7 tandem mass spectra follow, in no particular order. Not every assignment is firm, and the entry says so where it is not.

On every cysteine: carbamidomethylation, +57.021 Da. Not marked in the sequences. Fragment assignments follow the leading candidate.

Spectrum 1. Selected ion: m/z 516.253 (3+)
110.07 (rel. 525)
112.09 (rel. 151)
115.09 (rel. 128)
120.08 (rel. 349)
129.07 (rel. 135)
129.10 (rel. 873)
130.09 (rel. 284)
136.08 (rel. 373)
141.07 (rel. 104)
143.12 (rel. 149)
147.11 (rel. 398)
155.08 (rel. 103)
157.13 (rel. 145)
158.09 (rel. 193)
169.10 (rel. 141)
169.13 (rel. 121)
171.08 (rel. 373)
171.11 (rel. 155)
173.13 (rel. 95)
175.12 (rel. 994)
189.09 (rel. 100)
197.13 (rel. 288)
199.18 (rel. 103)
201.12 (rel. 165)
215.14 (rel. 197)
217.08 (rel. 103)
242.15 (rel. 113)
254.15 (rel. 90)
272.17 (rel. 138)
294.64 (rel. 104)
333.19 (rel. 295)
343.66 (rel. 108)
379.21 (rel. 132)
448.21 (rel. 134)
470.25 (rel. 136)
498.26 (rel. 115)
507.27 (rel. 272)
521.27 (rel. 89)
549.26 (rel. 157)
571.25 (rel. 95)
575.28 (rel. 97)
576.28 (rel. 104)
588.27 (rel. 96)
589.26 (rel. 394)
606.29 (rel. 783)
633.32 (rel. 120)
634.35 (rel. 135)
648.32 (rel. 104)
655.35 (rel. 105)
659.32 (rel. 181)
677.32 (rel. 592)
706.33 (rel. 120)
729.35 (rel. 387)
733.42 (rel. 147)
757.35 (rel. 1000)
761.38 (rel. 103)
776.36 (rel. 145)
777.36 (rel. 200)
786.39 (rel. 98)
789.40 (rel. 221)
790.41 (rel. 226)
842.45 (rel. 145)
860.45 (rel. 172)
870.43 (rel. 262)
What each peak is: y1 = 175.12 | y3 = 333.19 | y4 = 448.21 | y5 = 549.26 | y6 = 606.29 | y7 = 677.32 | y8 = 790.41 | b5 = 589.26 | b6++ = 343.66 | b7 = 757.35 | b8 = 870.43 | y1-NH3 = 158.09 | y6-H2O = 588.27 | y6-H2O++ = 294.64 | y7-H2O = 659.32 | y11-H2O++ = 521.27 | b5-H2O = 571.25 | a7 = 729.35 | int. LAG = 242.15 | imm(R-NH3) = 112.09
Potential peptides:
#1 SRDETPALAGTDASR [0.99]
PTMs: none | Elemental formula: C61H103N21O26 | Backbone bonds with an ion: 9 of 14 | Precursor neutral mass: 1545.737 Da | Order taken from the database: S1-T5, A13-S14

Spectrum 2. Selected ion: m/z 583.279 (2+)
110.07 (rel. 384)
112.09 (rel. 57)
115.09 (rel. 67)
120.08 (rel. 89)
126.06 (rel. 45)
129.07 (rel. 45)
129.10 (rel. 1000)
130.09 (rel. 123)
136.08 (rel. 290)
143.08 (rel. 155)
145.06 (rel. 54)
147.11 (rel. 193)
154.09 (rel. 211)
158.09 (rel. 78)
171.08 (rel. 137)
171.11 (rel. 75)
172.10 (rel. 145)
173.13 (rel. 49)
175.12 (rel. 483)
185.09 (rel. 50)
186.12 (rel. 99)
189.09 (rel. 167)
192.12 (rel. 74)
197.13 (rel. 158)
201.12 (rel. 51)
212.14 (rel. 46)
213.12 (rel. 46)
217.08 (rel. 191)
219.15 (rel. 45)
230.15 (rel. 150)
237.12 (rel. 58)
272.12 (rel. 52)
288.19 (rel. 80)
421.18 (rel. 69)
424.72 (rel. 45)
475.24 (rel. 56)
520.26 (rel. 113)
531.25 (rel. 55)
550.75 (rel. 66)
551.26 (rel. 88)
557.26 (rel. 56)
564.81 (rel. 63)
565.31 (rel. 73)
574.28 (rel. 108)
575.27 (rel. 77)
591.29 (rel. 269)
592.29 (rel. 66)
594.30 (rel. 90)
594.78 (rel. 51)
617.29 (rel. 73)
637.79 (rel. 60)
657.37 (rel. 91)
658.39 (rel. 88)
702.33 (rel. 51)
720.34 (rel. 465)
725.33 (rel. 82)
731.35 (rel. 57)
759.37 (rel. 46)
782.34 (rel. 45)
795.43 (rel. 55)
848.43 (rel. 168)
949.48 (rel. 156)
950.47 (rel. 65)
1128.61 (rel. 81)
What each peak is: y1 = 175.12 | y3 = 421.18 | y4 = 520.26 | y5 = 591.29 | y6 = 720.34 | y7 = 848.43 | y7++ = 424.72 | y8 = 949.48 | y8++ = 475.24 | b2 = 217.08 | b5 = 575.27 | y1-NH3 = 158.09 | y6-H2O = 702.33 | y9-NH3++ = 531.25 | b5-H2O = 557.26 | a2 = 189.09 | p-H2O++ = 574.28 | imm(R-NH3) = 112.09
Potential peptides:
#1 SETKEAVMDR [0.99]
PTMs: none | Elemental formula: C46H80N14O19S | Backbone bonds with an ion: 7 of 9 | Precursor neutral mass: 1164.543 Da | Order taken from the database: S1-E2, M8-D9

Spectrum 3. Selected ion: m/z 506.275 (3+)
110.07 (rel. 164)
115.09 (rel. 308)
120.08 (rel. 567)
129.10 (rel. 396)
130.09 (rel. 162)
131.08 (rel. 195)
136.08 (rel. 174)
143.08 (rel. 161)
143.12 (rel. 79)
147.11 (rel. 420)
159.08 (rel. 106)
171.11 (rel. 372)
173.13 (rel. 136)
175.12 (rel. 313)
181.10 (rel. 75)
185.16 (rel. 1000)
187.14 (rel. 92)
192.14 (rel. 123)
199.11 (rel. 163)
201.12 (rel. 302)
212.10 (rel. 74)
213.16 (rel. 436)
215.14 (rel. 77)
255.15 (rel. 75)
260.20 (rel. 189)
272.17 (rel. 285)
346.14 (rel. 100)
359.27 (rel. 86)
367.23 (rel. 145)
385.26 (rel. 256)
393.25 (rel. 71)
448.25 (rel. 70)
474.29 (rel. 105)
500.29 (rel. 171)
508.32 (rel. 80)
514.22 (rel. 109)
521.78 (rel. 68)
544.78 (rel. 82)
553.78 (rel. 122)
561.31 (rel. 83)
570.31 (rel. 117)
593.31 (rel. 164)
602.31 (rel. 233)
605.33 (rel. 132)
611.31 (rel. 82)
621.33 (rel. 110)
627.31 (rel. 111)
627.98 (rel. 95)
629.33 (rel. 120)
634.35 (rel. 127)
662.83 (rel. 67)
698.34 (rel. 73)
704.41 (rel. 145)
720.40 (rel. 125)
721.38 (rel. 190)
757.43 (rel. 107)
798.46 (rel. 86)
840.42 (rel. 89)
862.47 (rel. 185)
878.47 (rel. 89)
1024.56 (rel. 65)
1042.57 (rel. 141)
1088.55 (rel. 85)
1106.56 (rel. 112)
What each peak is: y1 = 147.11 | y2 = 260.20 | y3 = 359.27 | y4 = 474.29 | y5 = 605.33 | y6 = 704.41 | y8 = 862.47 | y10 = 1106.56 | y10++ = 553.78 | y11++ = 602.31 | b2 = 213.16 | b5 = 508.32 | y1-H2O = 129.10 | y1-NH3 = 130.09 | y10-CH4SO = 1042.57 | y10-H2O = 1088.55 | y10-CH4SO++ = 521.78 | y10-H2O++ = 544.78 | y11-CH4SO++ = 570.31 | y11-H2O++ = 593.31 | b4-H2O = 393.25 | a2 = 185.16 | int. VMD = 346.14
Potential peptides:
#1 VLTPPM(+15.99)GTVMDVLK [0.80]
#2 VLTPPMGTVM(+15.99)DVLK [0.20]
Precursor neutral mass: 1515.803 Da

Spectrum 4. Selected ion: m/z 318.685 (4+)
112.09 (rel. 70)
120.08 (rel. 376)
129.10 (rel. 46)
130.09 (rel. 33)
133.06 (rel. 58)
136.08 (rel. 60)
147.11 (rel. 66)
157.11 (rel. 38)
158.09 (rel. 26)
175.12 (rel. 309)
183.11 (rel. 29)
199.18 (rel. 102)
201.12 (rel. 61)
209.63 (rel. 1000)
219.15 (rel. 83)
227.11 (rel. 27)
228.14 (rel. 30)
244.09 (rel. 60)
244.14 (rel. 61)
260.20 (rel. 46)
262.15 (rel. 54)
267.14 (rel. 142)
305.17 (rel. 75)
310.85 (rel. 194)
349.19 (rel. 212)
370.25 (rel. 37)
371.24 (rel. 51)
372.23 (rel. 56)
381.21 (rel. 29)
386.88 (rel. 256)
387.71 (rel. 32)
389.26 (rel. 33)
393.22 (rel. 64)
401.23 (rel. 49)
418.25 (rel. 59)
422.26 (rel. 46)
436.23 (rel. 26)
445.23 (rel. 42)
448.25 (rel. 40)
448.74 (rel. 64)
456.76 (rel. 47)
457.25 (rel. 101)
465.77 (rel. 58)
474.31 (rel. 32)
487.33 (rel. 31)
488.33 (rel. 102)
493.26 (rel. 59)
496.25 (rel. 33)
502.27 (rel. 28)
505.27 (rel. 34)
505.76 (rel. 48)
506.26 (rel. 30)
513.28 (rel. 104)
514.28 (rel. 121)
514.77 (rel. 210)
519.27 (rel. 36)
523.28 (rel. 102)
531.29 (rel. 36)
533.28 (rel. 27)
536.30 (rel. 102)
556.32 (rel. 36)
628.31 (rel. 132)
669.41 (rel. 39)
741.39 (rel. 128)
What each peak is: y1 = 175.12 | y3 = 418.25 | y3++ = 209.63 | y4 = 533.28 | y4++ = 267.14 | y7++ = 465.77 | y7+++ = 310.85 | y8++ = 523.28 | y8+++ = 349.19 | y9+++ = 386.88 | y1-H2O = 157.11 | y1-NH3 = 158.09 | y3-NH3 = 401.23 | y6-NH3++ = 393.22 | y7-H2O++ = 456.76 | y7-NH3++ = 457.25 | y8-H2O++ = 514.28 | y8-NH3++ = 514.77 | a2 = 199.18 | int. DQ = 244.09 | int. SR = 244.14 | int. DQLR = 513.28 | imm(R-NH3) = 112.09
Potential peptides:
#1 LLDQLRDSRR [0.99]
PTMs: none | Elemental formula: C52H94N20O17 | Backbone bonds with an ion: 6 of 9 | Precursor neutral mass: 1270.711 Da | Order taken from the database: Q4-R6, S8-R9

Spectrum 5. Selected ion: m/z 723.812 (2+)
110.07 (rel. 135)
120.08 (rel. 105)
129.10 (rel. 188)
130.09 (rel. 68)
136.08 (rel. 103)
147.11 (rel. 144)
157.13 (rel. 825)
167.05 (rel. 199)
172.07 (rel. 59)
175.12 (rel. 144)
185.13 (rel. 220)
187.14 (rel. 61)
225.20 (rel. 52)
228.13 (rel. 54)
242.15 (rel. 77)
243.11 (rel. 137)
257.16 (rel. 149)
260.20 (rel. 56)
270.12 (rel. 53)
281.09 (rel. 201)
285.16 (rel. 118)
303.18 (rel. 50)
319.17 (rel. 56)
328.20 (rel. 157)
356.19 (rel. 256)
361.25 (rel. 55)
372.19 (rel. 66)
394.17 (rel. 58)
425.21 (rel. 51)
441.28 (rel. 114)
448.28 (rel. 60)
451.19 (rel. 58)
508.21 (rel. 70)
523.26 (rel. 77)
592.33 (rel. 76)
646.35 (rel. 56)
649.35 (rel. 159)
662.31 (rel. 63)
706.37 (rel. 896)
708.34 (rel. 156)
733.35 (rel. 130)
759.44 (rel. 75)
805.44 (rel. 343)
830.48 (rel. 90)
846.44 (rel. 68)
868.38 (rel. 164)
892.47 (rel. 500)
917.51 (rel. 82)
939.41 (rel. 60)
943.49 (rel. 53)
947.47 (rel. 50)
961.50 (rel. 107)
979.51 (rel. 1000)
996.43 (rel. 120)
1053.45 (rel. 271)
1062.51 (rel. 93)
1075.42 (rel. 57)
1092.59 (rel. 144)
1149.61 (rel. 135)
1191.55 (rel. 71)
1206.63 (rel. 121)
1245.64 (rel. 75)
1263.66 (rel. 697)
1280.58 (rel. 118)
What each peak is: y1 = 147.11 | y3 = 394.17 | y4 = 451.19 | b6 = 708.34 | b7 = 868.38 | b8 = 996.43 | b9 = 1053.45 | y1-H2O = 129.10 | y1-NH3 = 130.09
Potential peptides:
#1 EPRNPNCQGSCK [0.90]
PTMs: only the fixed ones | Elemental formula: C55H91N21O21S2 | Backbone bonds with an ion: 5 of 11 | Precursor neutral mass: 1445.609 Da | Order taken from the database: E1-N6, S10-C11

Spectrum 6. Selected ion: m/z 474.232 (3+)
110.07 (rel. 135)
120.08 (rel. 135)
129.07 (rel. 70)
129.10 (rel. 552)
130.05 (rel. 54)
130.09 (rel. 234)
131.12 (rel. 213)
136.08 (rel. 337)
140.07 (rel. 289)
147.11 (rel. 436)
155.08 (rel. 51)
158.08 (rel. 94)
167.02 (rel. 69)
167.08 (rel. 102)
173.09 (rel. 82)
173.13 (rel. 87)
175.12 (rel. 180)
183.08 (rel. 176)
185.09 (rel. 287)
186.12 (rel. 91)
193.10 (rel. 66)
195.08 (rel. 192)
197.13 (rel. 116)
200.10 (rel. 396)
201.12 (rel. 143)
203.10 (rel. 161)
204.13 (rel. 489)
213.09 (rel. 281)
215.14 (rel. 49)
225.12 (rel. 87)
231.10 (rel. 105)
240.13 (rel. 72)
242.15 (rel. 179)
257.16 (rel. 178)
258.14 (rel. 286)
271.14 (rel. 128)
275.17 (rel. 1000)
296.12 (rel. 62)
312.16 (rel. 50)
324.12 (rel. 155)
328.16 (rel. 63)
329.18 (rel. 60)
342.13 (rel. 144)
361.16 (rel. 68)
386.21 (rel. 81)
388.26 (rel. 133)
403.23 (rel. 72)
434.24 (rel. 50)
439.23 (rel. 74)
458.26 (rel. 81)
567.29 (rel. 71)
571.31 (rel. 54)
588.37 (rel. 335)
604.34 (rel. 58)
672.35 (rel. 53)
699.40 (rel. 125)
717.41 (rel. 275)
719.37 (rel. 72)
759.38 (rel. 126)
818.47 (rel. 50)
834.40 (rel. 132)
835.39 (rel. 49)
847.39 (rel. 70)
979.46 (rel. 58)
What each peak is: y1 = 147.11 | y2 = 204.13 | y4 = 434.24 | y5 = 571.31 | y6 = 672.35 | y7 = 759.38 | y9 = 979.46 | b2 = 242.15 | y1-H2O = 129.10 | y1-NH3 = 130.09 | y2-H2O = 186.12 | y6-NH3++ = 328.16 | b2-NH3 = 225.12 | imm(H) = 110.07 | imm(Y) = 136.08
Potential peptides:
#1 LQEAGYSTHMVGK [0.99]
PTMs: none | Elemental formula: C61H97N17O20S | Backbone bonds with an ion: 8 of 12 | Precursor neutral mass: 1419.674 Da | Order taken from the database: L1-Q2, E3-A4, G5-Y6, M10-V11

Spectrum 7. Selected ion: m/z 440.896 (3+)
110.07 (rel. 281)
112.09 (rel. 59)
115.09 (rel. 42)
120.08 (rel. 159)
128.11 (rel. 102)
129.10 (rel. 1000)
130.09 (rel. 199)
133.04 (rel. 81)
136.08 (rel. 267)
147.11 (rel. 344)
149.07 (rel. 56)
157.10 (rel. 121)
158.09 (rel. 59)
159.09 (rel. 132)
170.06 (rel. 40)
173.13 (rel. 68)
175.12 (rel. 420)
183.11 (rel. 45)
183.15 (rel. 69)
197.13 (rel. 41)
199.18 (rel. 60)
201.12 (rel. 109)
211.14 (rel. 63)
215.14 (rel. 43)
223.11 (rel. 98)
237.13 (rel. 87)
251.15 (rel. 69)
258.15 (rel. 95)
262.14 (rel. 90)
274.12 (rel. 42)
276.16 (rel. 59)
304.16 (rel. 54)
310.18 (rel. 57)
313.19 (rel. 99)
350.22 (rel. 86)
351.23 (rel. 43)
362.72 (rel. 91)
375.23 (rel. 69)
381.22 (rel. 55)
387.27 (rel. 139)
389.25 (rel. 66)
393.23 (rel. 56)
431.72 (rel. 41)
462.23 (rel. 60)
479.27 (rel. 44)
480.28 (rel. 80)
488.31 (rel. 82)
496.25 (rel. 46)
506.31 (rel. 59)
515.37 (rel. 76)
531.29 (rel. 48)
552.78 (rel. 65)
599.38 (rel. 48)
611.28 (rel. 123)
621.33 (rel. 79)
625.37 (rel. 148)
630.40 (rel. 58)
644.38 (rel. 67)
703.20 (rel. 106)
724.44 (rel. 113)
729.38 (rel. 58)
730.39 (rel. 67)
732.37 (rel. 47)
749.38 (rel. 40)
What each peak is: y1 = 175.12 | y3 = 387.27 | y4 = 515.37 | y5++ = 351.23 | y1-NH3 = 158.09 | imm(R-NH3) = 112.09 | imm(C(cam)) = 133.04 | imm(W) = 159.09
Potential peptides:
#1 KCSEDWKLVR [0.90]
PTMs: only the fixed ones | Elemental formula: C57H93N17O17S | Backbone bonds with an ion: 4 of 9 | Precursor neutral mass: 1319.666 Da | Order taken from the database: K1-D5, L8-V9

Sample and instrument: The sample originates from Homo sapiens. Digestion enzyme: trypsin. These spectra were measured on Q Exactive HF.